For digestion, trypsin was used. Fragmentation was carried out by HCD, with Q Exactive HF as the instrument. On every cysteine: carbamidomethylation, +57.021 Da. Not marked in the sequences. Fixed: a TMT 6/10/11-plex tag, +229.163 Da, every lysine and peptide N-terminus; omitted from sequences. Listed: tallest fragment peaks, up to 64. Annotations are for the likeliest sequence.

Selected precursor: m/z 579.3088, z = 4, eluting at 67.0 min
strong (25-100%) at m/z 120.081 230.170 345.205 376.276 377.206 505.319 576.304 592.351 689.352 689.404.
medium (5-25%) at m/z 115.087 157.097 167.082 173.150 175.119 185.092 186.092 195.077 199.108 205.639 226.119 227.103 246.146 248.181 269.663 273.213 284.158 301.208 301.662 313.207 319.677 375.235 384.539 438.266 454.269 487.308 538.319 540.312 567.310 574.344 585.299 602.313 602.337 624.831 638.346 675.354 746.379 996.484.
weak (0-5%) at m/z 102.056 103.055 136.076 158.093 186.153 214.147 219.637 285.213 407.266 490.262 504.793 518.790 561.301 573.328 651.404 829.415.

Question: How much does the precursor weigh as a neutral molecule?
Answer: 2313.206 Da, found by subtracting 1.00728 from the m/z and multiplying the difference by 4.

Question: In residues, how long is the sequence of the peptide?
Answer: Peptide length = 16 residues.

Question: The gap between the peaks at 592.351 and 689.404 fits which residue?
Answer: The match is proline (P): gap 97.053, residue mass 97.053.

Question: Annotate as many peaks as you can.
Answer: y1 376.276, y2 505.319, y3 592.351, y4 689.404, y4 2+ 345.205, b1 301.208, b2 438.266, b2 2+ 219.637, b3 567.310, b3 2+ 284.158, b4 638.346, b4 2+ 319.677, b6 2+ 454.269, b7 2+ 518.790, b8 2+ 576.304, b8 3+ 384.539, b9 2+ 624.831, b10 2+ 689.352, y2-H2O 487.308, y3-H2O 574.344, a1 273.213, int. PS-CO 157.097, int. PS-H2O 167.082, int. PS 185.092, int. TP 199.108, int. PE 227.103, immonium E 102.056, immonium F 120.081, whole tag 230.170

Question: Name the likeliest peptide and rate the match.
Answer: AHEAIREDPEFTPSEK
Probability correct: 99%

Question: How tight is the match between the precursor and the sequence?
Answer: Error +2.3 ppm vs. calculated m/z 579.3074.